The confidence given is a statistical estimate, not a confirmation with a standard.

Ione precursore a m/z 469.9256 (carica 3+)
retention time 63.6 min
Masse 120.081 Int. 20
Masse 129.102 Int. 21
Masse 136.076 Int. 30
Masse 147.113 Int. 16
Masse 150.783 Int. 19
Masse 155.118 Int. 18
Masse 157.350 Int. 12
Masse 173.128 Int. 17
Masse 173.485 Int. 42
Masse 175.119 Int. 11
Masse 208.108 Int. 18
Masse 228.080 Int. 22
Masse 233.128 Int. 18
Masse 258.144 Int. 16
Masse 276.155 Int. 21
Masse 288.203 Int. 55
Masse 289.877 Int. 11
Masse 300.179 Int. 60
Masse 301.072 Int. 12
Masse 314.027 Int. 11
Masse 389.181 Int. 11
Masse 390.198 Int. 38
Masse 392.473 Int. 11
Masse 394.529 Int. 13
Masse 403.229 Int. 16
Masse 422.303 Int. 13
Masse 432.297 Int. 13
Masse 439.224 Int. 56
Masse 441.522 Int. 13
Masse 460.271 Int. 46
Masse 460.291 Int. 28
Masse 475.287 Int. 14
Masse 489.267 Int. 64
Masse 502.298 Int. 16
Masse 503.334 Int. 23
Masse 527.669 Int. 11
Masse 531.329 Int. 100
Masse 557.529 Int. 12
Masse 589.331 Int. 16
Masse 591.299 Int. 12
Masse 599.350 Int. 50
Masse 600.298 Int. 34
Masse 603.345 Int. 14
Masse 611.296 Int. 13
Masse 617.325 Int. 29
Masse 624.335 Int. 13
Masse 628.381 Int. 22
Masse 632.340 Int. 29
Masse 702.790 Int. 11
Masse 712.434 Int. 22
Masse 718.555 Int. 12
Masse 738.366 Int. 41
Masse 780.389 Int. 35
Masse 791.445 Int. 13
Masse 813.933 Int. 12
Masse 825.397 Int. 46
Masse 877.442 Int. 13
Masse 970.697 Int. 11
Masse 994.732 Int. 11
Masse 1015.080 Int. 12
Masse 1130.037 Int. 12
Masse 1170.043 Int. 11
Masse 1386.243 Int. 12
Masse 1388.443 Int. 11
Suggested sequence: KIAFAPYQVNEK
Match probability: 99%
Error: -0.6 ppm
Bonds covered: 8 of 11
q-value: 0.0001
Protein match: ornithine carbamoyltransferase (CHLRE_12g489700v5, A8ILJ9)
What each peak is:
147.11  y1
276.16  y2
390.20  y3
489.27  y4
617.33  y5
780.39  y6
877.44  y7
439.22  y7++
460.29  b4
531.33  b5
628.38  b6
791.45  b7
129.10  y1-H2O
258.14  y2-H2O
600.30  y5-NH3
432.30  a4
503.33  a5
389.18  int PYQ
120.08  immonium F
136.08  immonium Y

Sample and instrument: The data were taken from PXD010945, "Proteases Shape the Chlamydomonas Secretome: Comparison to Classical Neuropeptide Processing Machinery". The sample was sourced from Chlamydomonas reinhardtii. Sample conditions: material: soluble secretome of mating gametes; extract: SDS-PAGE gel slice, tryptic digest. The protease used was trypsin. Analysis was carried out on Orbitrap Fusion.